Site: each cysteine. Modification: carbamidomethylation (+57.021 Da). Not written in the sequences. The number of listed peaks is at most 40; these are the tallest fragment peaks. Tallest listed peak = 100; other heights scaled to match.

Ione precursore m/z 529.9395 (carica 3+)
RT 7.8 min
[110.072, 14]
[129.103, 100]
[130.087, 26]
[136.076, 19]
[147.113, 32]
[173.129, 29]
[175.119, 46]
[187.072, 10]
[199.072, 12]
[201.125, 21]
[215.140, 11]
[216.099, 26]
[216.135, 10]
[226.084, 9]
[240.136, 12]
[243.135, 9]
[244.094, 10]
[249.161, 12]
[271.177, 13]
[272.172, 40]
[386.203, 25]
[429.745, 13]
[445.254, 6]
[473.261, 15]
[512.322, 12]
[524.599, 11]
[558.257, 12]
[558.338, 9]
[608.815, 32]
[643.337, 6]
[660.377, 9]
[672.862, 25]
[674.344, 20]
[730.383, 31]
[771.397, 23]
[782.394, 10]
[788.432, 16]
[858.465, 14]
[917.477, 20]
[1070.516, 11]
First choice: NEKGEIEQERIDK (65%); or NEKGEIEQERLDK (30%)
The sequence fits with Ile and with Leu.
What each peak is for the first candidate:
m/z 129.103: y1-H2O
m/z 130.087: y1-NH3
m/z 147.113: y1
m/z 216.099: a2
m/z 226.084: b2-H2O
m/z 244.094: b2
m/z 386.203: y6-NH3(2+)
m/z 558.257: b5
m/z 608.815: y10(2+)
m/z 643.337: y5-NH3
m/z 660.377: y5
m/z 672.862: y11(2+)
m/z 771.397: y6-NH3
m/z 788.432: y6
m/z 917.477: y7

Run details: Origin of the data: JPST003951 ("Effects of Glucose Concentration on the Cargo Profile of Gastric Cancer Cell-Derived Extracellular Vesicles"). The analysed material came from Mus musculus. The proteins had been digested by trypsin. The instrument was Q Exactive.